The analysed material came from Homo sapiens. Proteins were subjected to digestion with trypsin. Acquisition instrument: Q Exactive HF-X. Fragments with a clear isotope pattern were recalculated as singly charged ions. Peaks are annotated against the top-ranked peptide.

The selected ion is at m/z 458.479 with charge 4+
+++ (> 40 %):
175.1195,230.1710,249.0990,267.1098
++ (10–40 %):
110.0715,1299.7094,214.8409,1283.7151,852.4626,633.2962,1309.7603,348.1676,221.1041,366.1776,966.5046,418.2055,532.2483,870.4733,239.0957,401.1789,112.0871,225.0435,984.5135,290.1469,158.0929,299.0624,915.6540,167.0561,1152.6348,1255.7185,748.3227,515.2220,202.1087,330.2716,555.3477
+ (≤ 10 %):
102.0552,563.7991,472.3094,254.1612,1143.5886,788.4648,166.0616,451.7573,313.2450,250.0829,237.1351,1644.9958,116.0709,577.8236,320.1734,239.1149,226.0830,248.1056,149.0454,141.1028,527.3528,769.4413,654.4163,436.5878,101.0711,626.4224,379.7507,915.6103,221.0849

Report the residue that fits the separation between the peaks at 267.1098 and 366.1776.
Subtraction gives 99.0678, which matches the residue mass of valine (V) (99.0684).

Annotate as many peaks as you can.
175.12 is y1; 290.15 is y2; 418.21 is y3; 532.25 is y4; 633.30 is y5; 748.32 is y6; 267.11 is b2; 366.18 is b3; 870.47 is b5; 984.51 is b6; 158.09 is y1-NH3; 401.18 is y3-NH3; 515.22 is y4-NH3; 249.10 is b2-H2O; 348.17 is b3-H2O; 248.11 is b4-H2O 2+; 852.46 is b5-H2O; 966.50 is b6-H2O; 102.06 is a1; 239.11 is a2; 237.14 is int(HV); 472.31 is int(K[TMT6plex]N); 101.07 is Q immonium; 110.07 is H immonium; 112.09 is R-NH3 immonium; 230.17 is cleaved tag

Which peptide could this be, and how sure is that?
#1 EHVM[Oxidation]K[TMT6plex]NVDTNQDR (99%)